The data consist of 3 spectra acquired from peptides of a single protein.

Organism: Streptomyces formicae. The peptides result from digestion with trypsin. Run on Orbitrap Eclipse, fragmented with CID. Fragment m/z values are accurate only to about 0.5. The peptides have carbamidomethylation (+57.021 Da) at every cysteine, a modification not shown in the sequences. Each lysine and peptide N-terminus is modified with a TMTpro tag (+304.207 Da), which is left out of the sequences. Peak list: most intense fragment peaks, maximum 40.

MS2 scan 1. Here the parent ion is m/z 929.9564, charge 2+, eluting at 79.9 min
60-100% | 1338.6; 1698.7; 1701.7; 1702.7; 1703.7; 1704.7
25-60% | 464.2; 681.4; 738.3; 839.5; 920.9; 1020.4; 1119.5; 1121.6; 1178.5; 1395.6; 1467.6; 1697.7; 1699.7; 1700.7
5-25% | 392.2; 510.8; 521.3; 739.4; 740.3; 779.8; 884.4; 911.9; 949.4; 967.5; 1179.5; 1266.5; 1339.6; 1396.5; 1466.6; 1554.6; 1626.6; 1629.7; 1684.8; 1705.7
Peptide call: SECGPGGAVFEAFAR
Probability: 0.99
Identified fragments: 392.2: b1 | 464.2: y4 | 521.3: b2 | 681.4: b3 | 738.3: b4 | 739.4: b4 iso1 | 740.3: y6 | 839.5: y7 | 920.9: precursor-H2O 2+ | 949.4: b7 | 967.5: y9 | 1020.4: b8 | 1119.5: b9 | 1121.6: y11 | 1178.5: y12 | 1179.5: y12 iso1 | 1266.5: b10 | 1338.6: y13 | 1339.6: y13 iso1 | 1395.6: b11 | 1396.5: b11 iso1 | 1466.6: b12 | 1467.6: y14 | 1684.8: b14

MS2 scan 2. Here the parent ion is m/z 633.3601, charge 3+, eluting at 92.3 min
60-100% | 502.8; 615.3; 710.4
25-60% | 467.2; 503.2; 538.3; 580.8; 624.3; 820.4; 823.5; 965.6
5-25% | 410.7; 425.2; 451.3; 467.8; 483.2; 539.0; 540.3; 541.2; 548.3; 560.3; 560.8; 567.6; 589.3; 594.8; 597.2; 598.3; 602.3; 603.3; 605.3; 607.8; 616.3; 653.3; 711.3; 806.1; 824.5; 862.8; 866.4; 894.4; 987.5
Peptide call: TDLDAIAALGLDHIR
Probability: 0.99
Identified fragments: 425.2: y3 | 467.2: b6 2+ | 483.2: y9 2+ | 502.8: b7 2+ | 538.3: b8 2+ | 540.3: y4 | 594.8: b9 2+ | 653.3: y5 | 710.4: y6 | 711.3: y6 iso1 | 806.1: b13 2+ | 820.4: b5 | 823.5: y7 | 824.5: y7 iso1 | 862.8: b14 2+ | 894.4: y8 | 965.6: y9

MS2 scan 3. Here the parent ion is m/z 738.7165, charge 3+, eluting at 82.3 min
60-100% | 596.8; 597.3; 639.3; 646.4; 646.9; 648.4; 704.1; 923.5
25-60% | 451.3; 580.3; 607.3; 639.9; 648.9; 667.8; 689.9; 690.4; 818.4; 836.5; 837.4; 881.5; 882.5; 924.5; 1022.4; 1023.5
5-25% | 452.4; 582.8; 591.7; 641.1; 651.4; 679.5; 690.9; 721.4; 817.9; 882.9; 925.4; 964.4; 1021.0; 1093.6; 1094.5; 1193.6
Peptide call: NIFSDPDVVSGQAEYLR
Probability: 0.99
Identified fragments: 451.3: y3 | 452.4: y3 iso1 | 580.3: y4 | 596.8: b8 2+ | 646.4: b9 2+ | 651.4: y5 | 667.8: y12 2+ | 679.5: b3 | 689.9: b10 2+ | 817.9: b13 2+ | 836.5: y7 | 837.4: y7 iso1 | 881.5: b5 | 882.5: b14 2+ | 923.5: y8 | 924.5: y8 iso1 | 964.4: b15 2+ | 1021.0: b16 2+ | 1022.4: y9 | 1023.5: y9 iso1 | 1093.6: b7 | 1094.5: b7 iso1

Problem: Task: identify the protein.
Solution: Glycosyl hydrolase (KY5_7386, A0A291QLP8).

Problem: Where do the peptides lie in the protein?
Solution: TDLDAIAALGLDHIR (37-51), NIFSDPDVVSGQAEYLR (114-130), SECGPGGAVFEAFAR (367-381).

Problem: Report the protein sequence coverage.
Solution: 11%, that is 47 of 418 residues.